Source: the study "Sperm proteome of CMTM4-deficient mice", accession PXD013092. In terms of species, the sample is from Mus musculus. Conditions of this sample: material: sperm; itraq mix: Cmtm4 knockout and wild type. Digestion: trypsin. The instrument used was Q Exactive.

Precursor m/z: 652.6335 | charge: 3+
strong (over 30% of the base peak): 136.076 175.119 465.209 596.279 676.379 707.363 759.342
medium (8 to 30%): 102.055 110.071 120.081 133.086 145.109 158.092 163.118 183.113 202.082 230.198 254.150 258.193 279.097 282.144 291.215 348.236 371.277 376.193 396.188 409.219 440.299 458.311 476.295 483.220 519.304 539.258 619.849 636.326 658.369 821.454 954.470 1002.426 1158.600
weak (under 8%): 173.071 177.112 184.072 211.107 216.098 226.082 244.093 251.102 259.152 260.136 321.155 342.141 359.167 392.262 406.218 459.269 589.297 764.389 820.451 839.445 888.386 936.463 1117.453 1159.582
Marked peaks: 175.119 y1 | 376.193 y3 | 539.258 y4 | 596.279 y5 | 759.342 y6 | 888.386 y7 | 1002.426 y8 | 1117.453 y9 | 258.193 b1 | 371.277 b2 | 458.311 b3 | 676.379 b4 | 839.445 b5 | 954.470 b6 | 158.092 y1-NH3 | 359.167 y3-NH3 | 440.299 b3-H2O | 658.369 b4-H2O | 936.463 b6-H2O | 230.198 a1 | 184.072 SN-H2O internal | 202.082 SN internal | 216.098 NE-CO internal | 226.082 NE-H2O internal | 244.093 NE internal | 251.102 YS internal | 279.097 YD internal | 102.055 immonium E | 136.076 immonium Y | 145.109 cleaved tag
Possible identities:
  [iTRAQ4plex]-LISW[Dioxidation]YDNEYGYSNR [good]
Elemental formula: C85[13C]3H122N21[15N]O29; Calculated mass: 1954.8819 Da; Precursor neutral mass: 1954.879 Da